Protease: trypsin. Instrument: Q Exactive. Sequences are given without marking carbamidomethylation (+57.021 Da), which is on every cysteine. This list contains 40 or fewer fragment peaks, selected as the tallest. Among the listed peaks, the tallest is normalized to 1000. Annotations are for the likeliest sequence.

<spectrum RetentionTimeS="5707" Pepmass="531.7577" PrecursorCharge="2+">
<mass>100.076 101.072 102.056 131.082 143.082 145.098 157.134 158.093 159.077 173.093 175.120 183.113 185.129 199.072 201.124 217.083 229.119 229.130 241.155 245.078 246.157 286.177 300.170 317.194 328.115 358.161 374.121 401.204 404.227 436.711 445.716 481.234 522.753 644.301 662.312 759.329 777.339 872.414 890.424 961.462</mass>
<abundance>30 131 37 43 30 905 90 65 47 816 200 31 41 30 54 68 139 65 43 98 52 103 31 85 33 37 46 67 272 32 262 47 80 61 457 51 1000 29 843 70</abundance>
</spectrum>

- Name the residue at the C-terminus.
  Arginine, i.e. R.

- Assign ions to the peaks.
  {"immonium E": 102.056, "internal-SA-CO": 131.082, "internal-AA": 143.082, "a2": 145.098, "internal-AL-CO": 157.134, "y1-NH3": 158.093, "internal-SA": 159.077, "b2": 173.093, "y1": 175.120, "internal-AL": 185.129, "internal-ES-H2O": 199.072, "internal-LD-CO": 201.124, "internal-ES": 217.083, "internal-LD": 229.119, "y2-NH3": 229.130, "internal-DE": 245.078, "y2": 246.157, "b3": 286.177, "y3-NH3": 300.170, "y3": 317.194, "internal-LDE": 358.161, "internal-DEE": 374.121, "b4": 401.204, "y4": 404.227, "y8-H2O++": 436.711, "y8++": 445.716, "y9++": 481.234, "precursor-H2O++": 522.753, "y6-H2O": 644.301, "y6": 662.312, "y7-H2O": 759.329, "y7": 777.339, "y8-H2O": 872.414, "y8": 890.424, "y9": 961.462}

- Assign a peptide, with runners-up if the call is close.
  TALDEESAAR, probability 0.99

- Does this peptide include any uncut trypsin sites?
  No missed sites.

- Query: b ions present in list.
  b2, b3 and b4.

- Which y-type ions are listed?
  y1, y2, y3, y4, y6, y7, y8 and y9.

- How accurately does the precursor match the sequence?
  The mass error is +1.8 ppm, as the calculated m/z is 531.7567.